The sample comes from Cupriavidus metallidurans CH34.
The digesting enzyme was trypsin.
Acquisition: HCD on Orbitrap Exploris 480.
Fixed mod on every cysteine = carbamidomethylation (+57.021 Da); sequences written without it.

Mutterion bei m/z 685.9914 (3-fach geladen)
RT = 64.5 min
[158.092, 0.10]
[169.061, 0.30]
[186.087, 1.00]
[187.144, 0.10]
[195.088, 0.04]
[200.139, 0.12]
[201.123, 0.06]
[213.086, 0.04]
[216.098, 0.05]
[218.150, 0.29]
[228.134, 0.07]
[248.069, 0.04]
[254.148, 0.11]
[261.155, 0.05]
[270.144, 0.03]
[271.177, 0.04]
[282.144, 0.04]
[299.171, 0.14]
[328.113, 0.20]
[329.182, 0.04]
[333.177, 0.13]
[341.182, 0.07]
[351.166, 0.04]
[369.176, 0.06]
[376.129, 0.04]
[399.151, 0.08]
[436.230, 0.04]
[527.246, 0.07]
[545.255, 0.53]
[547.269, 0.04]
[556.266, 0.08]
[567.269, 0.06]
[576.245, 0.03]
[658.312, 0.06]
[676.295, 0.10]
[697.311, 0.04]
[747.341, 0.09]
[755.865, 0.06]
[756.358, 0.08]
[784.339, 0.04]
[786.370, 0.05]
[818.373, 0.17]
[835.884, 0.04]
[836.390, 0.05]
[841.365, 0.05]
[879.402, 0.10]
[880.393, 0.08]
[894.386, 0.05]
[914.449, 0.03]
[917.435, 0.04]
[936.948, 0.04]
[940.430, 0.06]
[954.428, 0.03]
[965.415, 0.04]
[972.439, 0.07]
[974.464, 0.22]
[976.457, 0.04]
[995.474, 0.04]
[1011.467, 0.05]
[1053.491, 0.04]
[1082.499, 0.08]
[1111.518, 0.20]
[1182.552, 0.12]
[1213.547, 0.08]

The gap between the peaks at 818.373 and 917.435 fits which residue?
The residue mass of valine (V) is 99.068, which matches the gap of 99.062.

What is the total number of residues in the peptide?
20 residues in total.

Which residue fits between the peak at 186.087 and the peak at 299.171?
A difference of 113.084 is observed; it matches leucine or isoleucine (L/I), residue mass 113.084.

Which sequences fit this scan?
ANLSCTNLAHGVAAMPDDAK - almost certain, 99%

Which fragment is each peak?
186.09 b2+, 545.26 y5+, 169.06 b2-NH3+, 218.15 y2+, 974.46 y10+, 1111.52 y11+, 328.11 internal-PDD, 818.37 y8+, 299.17 b3+, 333.18 y3+, 200.14 y2-H2O+, 1182.55 y12+, 676.30 y6+, 158.09 a2+, 879.40 y17++, 747.34 y7+, 756.36 b15++, 399.15 internal-PDDA, 556.27 y11++, 1082.50 b10+, 228.13 internal-NL, 527.25 y5-H2O+, 369.18 b4-NH3+, 755.87 y15++, 201.12 y2-NH3+, 216.10 internal-TN, 836.39 y16++ isotope, 282.14 b3-NH3+, 248.07 internal-SC, 835.88 y16++, 917.44 y9+, 436.23 internal-NLAH, 329.18 internal-TNL, 271.18 a3+, 213.09 internal-PD, 376.13 internal-CTN, 195.09 internal-HG

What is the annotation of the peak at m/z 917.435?
The identity of the m/z 917.435 peak is y9+: the last 9 residues (VAAMPDDAK), charge 1+.